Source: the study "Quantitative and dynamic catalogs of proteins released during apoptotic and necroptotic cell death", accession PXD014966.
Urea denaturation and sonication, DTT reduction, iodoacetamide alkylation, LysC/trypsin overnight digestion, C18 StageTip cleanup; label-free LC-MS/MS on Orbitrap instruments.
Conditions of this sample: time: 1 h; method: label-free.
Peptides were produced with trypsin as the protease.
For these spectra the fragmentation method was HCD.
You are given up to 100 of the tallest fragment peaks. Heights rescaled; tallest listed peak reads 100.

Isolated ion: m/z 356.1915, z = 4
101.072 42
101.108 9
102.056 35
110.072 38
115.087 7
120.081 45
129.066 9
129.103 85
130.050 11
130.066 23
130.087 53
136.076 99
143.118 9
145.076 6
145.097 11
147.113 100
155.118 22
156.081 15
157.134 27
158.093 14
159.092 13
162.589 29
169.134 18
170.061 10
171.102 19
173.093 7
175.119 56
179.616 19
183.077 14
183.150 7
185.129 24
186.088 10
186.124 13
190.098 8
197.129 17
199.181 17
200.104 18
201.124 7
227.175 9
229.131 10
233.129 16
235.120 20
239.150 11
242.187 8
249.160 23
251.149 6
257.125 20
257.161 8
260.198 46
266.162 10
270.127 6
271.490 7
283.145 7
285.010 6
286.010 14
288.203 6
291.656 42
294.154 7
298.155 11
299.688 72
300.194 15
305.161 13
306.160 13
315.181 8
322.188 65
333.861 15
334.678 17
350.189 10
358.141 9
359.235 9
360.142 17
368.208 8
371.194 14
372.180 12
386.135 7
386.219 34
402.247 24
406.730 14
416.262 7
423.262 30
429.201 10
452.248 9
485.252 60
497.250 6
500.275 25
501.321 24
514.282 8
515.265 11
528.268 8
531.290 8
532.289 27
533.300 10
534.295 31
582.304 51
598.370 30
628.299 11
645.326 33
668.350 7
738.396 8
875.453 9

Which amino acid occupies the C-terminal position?
The residue is arginine (R).

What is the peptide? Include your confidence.
IAQPHHGVPYFR
Est. probability: 0.99

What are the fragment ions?
101.072 = imm. Q, 110.072 = imm. H, 120.081 = imm. F, 136.076 = imm. Y, 157.134 = a2, 158.093 = y1-NH3, 175.119 = y1, 185.129 = b2, 283.145 = y4-NH3(2+), 291.656 = y4(2+), 294.154 = int(HGV), 305.161 = y2-NH3, 322.188 = y2, 371.194 = b7(2+), 372.180 = int(PHH), 429.201 = int(PHHG), 485.252 = y3, 528.268 = int(PHHGV), 582.304 = y4, 738.396 = y6, 875.453 = y7

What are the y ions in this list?
y1, y2, y3, y4, y6 and y7.

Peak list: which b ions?
b2 and b7.

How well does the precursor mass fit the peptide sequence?
The error is +0.3 ppm, given a calculated m/z of 356.1914.